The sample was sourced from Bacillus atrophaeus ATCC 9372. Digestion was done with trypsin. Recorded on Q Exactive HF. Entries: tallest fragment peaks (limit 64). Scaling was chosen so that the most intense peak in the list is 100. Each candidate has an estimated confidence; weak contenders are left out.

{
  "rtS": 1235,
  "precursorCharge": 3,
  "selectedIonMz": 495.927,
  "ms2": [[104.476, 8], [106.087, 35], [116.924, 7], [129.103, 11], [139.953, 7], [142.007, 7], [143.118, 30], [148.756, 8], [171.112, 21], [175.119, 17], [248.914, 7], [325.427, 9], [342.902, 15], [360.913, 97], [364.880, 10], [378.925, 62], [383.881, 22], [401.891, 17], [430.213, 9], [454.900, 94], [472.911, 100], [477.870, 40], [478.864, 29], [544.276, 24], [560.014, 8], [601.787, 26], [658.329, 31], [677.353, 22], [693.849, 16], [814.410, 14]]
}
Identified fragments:
a2: 143.118
b2: 171.112
y1: 175.119
y10++: 544.276
y11++: 601.787
y12++: 658.329
y6: 677.353
y13++: 693.849
y7: 814.410
Peptide call: VALDATTHSTAKDR [0.99]
Modifications: none
Cleavages seen: 7 of 13
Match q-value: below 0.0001
Protein match: Uncharacterized protein (BATR1942_03655, A0ABM5LV06)
Organism: Bacillus atrophaeus
Neutral mass: 1484.759 Da